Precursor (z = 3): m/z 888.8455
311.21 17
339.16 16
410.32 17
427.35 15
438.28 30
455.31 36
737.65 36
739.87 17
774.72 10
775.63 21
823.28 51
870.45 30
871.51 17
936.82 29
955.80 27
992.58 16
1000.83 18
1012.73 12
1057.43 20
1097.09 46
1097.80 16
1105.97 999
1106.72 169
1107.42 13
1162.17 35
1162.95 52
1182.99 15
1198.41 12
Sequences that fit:
- VGNALPLQNIPVGTVVHNIELK[Carbamidomethyl]PGK	0.20
- VGNALPLQNIPVGTVVH[Carbamidomethyl]NIELKPGK	0.10
- VGNALPLQNIPVGTVVHNIE[Carbamidomethyl]LKPGK	0.05
- something else	0.65
The doubt is over which residue is modified.
Neutral mass: 2663.515 Da
Peak assignments (best match): 1105.97 -> y20(2+) | 455.31 -> b5 | 1162.17 -> y21(2+) | 870.45 -> y16-18(2+) | 438.28 -> b5-17 | 936.82 -> y17(2+) | 955.80 -> y8 | 1057.43 -> y19(2+)

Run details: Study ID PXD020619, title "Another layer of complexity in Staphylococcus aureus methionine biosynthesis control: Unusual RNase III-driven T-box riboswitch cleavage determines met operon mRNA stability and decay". Material from Staphylococcus aureus subsp. aureus str. Newman was analysed. Conditions of this sample: strain: Newman; material: cells; medium: chemically defined medium without methionine; treatment: methionine addition after methionine deprivation; dose: 10 mM methionine; time: 240 min after methionine addition; method: Orbitrap Elite, label-free. Digestion enzyme: trypsin. For these spectra the fragmentation method was CID. Fragment masses are of low resolution, good to about 0.5 m/z.